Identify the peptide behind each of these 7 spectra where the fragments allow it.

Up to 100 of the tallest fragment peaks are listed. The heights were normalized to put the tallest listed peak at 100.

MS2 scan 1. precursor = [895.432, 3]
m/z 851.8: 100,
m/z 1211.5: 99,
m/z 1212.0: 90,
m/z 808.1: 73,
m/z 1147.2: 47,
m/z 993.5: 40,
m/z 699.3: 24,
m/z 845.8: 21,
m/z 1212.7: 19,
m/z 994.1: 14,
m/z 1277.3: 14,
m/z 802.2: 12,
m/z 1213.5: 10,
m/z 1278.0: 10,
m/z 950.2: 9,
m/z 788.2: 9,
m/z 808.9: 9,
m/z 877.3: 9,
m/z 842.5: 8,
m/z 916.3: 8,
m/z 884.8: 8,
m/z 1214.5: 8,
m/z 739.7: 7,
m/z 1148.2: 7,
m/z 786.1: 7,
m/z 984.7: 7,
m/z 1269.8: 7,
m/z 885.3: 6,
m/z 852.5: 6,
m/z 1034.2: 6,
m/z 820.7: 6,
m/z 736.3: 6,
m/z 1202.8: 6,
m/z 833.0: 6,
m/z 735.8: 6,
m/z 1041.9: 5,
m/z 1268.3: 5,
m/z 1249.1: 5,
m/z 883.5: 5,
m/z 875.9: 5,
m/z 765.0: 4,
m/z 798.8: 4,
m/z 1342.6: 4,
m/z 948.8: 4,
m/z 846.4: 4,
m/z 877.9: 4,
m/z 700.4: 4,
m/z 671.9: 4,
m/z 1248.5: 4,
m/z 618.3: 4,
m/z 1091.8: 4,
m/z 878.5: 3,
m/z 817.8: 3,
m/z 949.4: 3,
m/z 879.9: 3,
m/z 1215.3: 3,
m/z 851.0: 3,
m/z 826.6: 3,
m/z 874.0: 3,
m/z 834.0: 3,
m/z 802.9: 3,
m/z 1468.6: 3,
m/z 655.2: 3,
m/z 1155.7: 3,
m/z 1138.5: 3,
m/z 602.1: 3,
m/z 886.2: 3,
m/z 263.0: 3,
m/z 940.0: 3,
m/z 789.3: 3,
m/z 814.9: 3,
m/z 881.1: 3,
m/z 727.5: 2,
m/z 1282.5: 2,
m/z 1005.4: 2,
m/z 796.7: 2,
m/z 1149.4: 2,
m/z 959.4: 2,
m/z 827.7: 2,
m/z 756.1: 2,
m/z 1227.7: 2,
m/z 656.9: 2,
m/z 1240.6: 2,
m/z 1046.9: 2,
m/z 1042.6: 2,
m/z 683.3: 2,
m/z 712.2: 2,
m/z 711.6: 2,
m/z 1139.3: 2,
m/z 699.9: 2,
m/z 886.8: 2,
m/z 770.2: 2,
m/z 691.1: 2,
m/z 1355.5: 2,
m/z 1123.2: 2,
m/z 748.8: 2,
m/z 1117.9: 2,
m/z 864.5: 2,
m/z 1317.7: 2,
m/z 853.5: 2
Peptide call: GMADQDGLKPTIDKPSEDSPPLEML
Est. probability: 99%
Lower-ranked matches: none
Modified residues: none | Organism: Homo sapiens | Termini: one end was not made by the enzyme | Residues the ladder does not order: G1-M2, A3-D6, G7-L8, P10-I12, D13-K14, P15-D18, P21-L22
Annotated peaks: 851.8 = b24(3+) | 1211.5 = b23(2+) | 808.1 = b23(3+) | 1147.2 = b22(2+) | 993.5 = b19(2+) | 699.3 = y6 | 845.8 = b24-H2O(3+) | 1277.3 = b24(2+) | 950.2 = b18(2+) | 788.2 = b8 | 916.3 = b9 | 735.8 = b14(2+) | 1041.9 = b20(2+) | 1248.5 = y23(2+) | 618.3 = b6 | 263.0 = y2 | 789.3 = b8 isotope | 1227.7 = b12

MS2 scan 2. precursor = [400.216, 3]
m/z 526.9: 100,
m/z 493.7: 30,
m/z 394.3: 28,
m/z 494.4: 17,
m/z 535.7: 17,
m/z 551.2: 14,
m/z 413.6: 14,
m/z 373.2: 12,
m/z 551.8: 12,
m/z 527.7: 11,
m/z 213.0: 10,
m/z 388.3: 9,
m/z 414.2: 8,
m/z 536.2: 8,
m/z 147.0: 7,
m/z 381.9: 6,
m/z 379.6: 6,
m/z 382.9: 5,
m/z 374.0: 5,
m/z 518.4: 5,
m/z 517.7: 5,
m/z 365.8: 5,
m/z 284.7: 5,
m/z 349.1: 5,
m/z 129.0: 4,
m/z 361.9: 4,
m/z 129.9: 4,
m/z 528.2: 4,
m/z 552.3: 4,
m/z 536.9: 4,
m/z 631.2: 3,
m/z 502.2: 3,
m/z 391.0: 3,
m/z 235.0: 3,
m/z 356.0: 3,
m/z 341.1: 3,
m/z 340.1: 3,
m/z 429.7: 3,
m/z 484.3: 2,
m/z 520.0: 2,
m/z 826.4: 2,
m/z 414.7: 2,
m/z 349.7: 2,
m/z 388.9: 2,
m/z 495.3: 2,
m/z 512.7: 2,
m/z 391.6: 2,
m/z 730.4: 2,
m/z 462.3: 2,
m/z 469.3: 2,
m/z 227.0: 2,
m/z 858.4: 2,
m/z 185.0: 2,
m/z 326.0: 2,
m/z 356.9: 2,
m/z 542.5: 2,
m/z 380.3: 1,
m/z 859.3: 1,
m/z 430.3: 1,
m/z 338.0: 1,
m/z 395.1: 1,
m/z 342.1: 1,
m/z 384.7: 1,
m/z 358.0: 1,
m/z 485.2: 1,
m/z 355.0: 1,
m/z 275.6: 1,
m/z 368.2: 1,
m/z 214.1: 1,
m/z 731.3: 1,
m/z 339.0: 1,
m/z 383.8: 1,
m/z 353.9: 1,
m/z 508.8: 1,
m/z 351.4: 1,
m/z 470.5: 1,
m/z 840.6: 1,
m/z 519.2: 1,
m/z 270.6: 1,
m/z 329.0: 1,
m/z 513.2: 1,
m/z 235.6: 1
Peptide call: no reliable match

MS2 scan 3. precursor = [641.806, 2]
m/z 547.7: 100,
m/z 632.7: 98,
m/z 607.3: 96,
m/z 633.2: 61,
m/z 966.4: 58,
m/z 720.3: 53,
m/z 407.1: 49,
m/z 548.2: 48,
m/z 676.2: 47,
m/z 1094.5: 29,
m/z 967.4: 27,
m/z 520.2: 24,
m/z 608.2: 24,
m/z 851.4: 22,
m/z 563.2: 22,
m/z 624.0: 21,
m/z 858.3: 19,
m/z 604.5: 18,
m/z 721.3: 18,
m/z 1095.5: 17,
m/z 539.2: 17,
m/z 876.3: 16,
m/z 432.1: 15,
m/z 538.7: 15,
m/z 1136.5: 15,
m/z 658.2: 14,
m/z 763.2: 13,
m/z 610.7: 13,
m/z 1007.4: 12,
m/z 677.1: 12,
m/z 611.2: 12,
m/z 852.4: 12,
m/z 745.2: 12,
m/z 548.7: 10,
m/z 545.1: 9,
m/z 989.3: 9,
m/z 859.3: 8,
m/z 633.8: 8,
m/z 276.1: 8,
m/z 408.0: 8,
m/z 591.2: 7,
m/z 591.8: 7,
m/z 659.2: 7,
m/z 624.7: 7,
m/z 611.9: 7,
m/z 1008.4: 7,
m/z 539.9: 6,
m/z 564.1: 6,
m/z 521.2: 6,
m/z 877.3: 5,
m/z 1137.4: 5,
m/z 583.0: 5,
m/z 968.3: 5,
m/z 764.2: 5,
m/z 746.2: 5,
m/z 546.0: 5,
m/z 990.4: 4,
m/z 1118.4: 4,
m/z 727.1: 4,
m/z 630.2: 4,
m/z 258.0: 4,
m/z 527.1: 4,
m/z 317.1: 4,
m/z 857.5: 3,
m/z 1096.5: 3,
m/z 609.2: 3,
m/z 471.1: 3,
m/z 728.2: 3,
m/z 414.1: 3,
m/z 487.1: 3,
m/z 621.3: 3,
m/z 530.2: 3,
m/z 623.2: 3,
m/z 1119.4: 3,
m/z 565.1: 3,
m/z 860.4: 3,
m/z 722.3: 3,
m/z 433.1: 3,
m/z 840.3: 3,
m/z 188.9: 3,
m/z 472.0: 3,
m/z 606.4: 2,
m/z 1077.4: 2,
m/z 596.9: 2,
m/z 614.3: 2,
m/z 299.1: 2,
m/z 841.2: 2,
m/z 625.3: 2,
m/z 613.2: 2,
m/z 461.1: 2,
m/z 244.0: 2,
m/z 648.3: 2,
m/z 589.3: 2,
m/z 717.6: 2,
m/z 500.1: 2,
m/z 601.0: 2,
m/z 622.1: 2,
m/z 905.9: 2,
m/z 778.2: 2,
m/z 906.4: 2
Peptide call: TSQDMLSIMEK
Est. probability: 99%
Lower-ranked matches: none
Modified residues: none | Organism: Homo sapiens | Termini: one end was not made by the enzyme | Residues the ladder does not order: none
Annotated peaks: 547.7 = y9(2+) | 632.7 = precursor-H2O(2+) | 607.3 = y5 | 966.4 = y8 | 720.3 = y6 | 407.1 = y3 | 676.2 = b6 | 1094.5 = y9 | 967.4 = y8 isotope | 520.2 = y4 | 608.2 = y5 isotope | 851.4 = y7 | 563.2 = b5 | 858.3 = b8-H2O | 721.3 = y6 isotope | 1095.5 = y9 isotope | 876.3 = b8 | 432.1 = b4 | 538.7 = y9-H2O(2+) | 1136.5 = b10 | 658.2 = b6-H2O | 763.2 = b7 | 1007.4 = b9 | 677.1 = b6 isotope | 852.4 = y7 isotope | 745.2 = b7-H2O | 545.1 = b5-H2O | 989.3 = b9-H2O | 276.1 = y2 | 408.0 = y3 isotope | 591.2 = y10(2+) | 1008.4 = b9 isotope | 564.1 = b5 isotope | 521.2 = y4 isotope | 877.3 = b8 isotope | 1137.4 = b10 isotope | 764.2 = b7 isotope | 546.0 = b5-H2O isotope | 1118.4 = b10-H2O | 258.0 = y2-H2O | 317.1 = b3 | 414.1 = b4-H2O | 433.1 = b4 isotope | 1077.4 = y9-NH3 | 299.1 = b3-H2O

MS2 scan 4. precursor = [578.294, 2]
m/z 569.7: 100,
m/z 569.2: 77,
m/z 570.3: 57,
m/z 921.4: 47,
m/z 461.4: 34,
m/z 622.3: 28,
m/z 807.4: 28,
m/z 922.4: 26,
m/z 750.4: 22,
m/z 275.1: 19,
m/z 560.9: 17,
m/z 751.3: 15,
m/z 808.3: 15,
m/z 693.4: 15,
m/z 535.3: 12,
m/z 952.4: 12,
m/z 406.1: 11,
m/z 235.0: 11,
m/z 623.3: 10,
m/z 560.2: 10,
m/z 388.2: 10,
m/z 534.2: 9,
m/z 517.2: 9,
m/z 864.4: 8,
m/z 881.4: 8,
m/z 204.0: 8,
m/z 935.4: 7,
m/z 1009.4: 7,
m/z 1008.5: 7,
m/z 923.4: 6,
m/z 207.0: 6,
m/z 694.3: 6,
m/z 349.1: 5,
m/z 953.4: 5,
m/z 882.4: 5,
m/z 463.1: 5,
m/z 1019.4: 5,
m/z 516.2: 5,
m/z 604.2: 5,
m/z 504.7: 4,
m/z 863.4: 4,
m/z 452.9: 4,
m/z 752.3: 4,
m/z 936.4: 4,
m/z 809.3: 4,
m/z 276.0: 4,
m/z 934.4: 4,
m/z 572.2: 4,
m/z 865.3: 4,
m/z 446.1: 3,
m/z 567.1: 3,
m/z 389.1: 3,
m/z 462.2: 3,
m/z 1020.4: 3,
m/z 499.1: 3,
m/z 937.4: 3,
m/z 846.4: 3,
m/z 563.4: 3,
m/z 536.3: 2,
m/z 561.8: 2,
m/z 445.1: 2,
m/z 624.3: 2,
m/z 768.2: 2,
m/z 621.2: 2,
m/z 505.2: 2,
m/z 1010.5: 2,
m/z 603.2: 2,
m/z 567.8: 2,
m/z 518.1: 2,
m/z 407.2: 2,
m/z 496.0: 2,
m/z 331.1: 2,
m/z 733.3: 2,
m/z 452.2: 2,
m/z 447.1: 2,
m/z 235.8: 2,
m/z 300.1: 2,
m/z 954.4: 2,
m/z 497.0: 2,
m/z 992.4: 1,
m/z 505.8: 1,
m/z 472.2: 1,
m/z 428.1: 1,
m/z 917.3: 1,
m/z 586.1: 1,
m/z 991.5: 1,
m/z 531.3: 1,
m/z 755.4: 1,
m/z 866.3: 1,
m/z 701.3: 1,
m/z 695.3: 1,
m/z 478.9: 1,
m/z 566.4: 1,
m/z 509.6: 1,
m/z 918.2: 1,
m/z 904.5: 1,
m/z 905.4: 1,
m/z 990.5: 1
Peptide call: NFSFLSKGAGQ
Est. probability: 35%
Lower-ranked matches: M(+15.99)GYKSGQALGK (prob. 5%)
Another sequence also explains some of the peaks.
Annotated peaks (best match): 569.2 = precursor-H2O(2+) | 807.4 = y8 | 275.1 = y3 | 808.3 = y8 isotope | 952.4 = b9 | 864.4 = b8-NH3 | 881.4 = b8 | 204.0 = y2 | 935.4 = b9-NH3 | 1009.4 = b10 | 349.1 = b3 | 953.4 = b9 isotope | 882.4 = b8 isotope | 863.4 = b8-H2O | 936.4 = b9-NH3 isotope | 934.4 = b9-H2O | 865.3 = b8-NH3 isotope | 1010.5 = b10 isotope

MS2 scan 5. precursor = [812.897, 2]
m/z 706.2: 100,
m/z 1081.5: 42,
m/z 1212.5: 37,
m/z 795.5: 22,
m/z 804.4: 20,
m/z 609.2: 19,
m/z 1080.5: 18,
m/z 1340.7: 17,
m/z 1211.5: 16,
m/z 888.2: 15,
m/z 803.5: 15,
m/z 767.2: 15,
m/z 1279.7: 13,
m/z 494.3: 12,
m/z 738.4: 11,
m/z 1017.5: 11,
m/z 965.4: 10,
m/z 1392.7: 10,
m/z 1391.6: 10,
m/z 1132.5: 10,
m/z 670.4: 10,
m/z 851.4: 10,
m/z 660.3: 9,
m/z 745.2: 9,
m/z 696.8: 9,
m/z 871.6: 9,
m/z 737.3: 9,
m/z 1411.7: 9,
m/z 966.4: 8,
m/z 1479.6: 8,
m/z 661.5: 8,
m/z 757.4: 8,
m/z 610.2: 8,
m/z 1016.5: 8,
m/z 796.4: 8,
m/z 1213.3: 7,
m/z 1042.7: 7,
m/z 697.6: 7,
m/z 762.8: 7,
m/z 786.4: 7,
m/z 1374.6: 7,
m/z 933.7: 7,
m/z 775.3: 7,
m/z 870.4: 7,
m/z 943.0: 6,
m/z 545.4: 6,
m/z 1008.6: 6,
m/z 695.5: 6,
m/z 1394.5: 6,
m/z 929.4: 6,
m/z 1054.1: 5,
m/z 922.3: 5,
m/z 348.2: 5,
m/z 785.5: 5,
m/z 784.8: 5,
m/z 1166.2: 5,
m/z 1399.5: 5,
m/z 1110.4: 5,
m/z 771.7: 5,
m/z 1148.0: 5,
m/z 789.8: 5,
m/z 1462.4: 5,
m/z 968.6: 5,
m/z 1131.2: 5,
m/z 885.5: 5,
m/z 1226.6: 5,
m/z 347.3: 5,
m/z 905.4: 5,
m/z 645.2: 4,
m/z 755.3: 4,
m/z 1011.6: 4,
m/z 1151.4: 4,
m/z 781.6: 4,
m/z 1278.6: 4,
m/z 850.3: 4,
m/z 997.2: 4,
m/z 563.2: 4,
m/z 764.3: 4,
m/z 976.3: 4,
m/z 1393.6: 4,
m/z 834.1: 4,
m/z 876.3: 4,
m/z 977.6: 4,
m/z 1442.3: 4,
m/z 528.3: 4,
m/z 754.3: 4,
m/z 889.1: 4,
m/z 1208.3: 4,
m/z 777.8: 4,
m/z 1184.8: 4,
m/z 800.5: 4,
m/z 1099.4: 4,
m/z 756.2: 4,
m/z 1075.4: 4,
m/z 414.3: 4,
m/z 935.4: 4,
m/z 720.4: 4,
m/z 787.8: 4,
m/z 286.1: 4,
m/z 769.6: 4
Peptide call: TLAQMDDLQDFLSK
Est. probability: 99%
Lower-ranked matches: none
Modified residues: none | Organism: Homo sapiens | Termini: one end was not made by the enzyme | Residues the ladder does not order: T1-L2, S13-K14
Annotated peaks: 706.2 = y12(2+) | 609.2 = y5 | 1080.5 = y9 | 1211.5 = y10 | 888.2 = b8 | 494.3 = y4 | 965.4 = y8 | 1392.7 = y12-H2O | 1391.6 = b12 | 670.4 = y11(2+) | 660.3 = b6 | 696.8 = y12-H2O(2+) | 737.3 = y6 | 610.2 = y5 isotope | 1016.5 = b9 | 1374.6 = b12-NH3 | 775.3 = b7 | 870.4 = b8-H2O | 347.3 = y3 | 1278.6 = b11 | 528.3 = b5-NH3 | 889.1 = b8 isotope | 414.3 = b4 | 720.4 = y6-NH3 | 286.1 = b3

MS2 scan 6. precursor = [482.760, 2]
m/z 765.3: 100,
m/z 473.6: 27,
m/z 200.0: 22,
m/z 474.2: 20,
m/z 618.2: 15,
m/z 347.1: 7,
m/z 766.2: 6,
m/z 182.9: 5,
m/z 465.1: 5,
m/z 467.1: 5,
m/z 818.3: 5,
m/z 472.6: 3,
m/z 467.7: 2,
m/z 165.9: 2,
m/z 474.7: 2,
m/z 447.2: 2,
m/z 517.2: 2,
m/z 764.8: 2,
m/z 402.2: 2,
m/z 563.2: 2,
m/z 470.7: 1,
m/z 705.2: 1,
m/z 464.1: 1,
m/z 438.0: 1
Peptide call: LNQFDSIK
Est. probability: 25%
Lower-ranked matches: AKM(+15.99)SAELAK (prob. 15%)
Another sequence also explains some of the peaks.
Annotated peaks (best match): 473.6 = precursor-H2O(2+) | 200.0 = a2 | 618.2 = b5 | 347.1 = y3 | 818.3 = b7 | 705.2 = b6

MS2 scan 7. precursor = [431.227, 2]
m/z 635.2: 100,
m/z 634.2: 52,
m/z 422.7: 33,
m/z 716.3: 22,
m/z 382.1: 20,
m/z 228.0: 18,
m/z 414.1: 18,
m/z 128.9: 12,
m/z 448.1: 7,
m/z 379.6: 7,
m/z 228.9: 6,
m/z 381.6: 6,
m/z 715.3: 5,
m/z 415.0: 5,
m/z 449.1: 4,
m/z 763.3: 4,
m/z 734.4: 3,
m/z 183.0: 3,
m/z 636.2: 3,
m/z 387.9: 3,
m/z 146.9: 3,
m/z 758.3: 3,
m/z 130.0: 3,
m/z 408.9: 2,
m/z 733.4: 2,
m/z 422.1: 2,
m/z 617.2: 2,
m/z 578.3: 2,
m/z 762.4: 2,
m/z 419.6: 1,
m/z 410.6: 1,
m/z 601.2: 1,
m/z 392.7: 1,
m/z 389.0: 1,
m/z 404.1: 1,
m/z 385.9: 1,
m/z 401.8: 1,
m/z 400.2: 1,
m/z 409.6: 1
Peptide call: QVEMLNK
Est. probability: 65%
Lower-ranked matches: none
Annotated peaks: 634.2 = y5 | 716.3 = y6-NH3 | 228.0 = b2 | 128.9 = y1-H2O | 146.9 = y1 | 601.2 = b5

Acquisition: Taxon: Homo sapiens. The study asks which serum proteins travel with IgA1 in circulating immune complexes in IgA nephropathy. Serum IgA1 from patients and healthy controls was purified and separated by size exclusion chromatography into three molecular forms: immune complexes, polymeric IgA1 and monomeric IgA1. Each form was proteolytically digested and its proteome profiled by LC-MS. Proteins were proteolysed with trypsin. Measured on LTQ Orbitrap Velos. MS2 resolution: low (0.5 m/z tolerance).